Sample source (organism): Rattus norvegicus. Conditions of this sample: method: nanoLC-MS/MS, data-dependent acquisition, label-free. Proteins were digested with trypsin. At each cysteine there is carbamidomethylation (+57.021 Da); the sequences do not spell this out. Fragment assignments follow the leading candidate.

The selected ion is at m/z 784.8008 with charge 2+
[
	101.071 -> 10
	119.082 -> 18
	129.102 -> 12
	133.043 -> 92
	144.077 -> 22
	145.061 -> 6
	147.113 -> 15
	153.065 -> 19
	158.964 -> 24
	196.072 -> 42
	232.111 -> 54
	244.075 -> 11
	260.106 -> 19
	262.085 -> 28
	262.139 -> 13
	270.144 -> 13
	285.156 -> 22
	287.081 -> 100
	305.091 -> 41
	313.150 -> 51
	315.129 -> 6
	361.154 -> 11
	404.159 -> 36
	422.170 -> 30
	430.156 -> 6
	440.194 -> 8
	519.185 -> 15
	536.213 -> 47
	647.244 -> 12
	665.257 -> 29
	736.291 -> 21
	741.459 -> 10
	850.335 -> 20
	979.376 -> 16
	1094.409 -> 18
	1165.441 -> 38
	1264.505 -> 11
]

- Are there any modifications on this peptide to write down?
  Yes, it bears carbamylation on the N-terminus.

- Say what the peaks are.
  129.102  y1-H2O+
133.043  immonium C(cam)
145.061  b1+
147.113  y1+
232.111  internal-CV-CO
260.106  internal-CV
262.139  y2+
287.081  b2-H2O+
305.091  b2+
315.129  internal-ENA
404.159  b3+
422.170  y3+
430.156  internal-ADEN
519.185  y4-NH3+
536.213  y4+
647.244  y5-H2O+
665.257  y5+
736.291  y6+
850.335  y7+
979.376  y8+
1094.409  y9+
1165.441  y10+
1264.505  y11+

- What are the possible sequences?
  (+43.01)-TCVADENAENCDK
How sure: 90%
Next best: -